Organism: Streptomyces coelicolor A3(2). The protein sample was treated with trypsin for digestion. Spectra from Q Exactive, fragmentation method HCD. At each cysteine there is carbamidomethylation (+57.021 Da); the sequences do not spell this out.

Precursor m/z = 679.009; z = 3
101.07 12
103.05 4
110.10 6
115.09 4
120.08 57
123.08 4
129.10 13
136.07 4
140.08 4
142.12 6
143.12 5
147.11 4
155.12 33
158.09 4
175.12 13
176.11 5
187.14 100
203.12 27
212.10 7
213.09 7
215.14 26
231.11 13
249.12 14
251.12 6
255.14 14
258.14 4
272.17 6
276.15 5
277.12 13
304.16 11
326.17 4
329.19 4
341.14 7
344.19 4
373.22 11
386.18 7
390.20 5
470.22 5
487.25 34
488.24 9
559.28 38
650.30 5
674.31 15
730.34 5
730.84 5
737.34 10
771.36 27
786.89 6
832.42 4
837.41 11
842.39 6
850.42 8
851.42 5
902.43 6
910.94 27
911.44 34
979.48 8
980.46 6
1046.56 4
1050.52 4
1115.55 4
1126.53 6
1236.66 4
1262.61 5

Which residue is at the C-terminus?
R = arginine.

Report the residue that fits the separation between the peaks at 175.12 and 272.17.
The interval measures 97.05 and matches proline (P), residue mass 97.05.

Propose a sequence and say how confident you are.
TLFTIAREGGFAPDGETPR
ID confidence: 0.99
Other candidates: none

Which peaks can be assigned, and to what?
120.08 = F immonium | 158.09 = y1-NH3 | 175.12 = y1 | 187.14 = a2 | 213.09 = internal PD | 215.14 = b2 | 249.12 = internal FT | 255.14 = y2-NH3 | 272.17 = y2 | 341.14 = internal APDG | 344.19 = b3-H2O | 373.22 = y3 | 386.18 = y7^2 | 559.28 = y5 | 674.31 = y6 | 730.34 = y14^2 | 730.84 = y14^2 isotope | 771.36 = y7 | 786.89 = y15^2 | 837.41 = y16^2 | 842.39 = y8 | 902.43 = y17-NH3^2 | 910.94 = y17^2 | 911.44 = y17^2 isotope | 1046.56 = b10
Another precursor seems to contribute: VMFELSYPNEK, charge 2, m/z 678.83; its peaks: 147.11 = y1 | 231.11 = b2 | 276.15 = y2 | 390.20 = y3 | 487.25 = y4 | 737.34 = y6 | 850.42 = y7 | 1126.53 = y9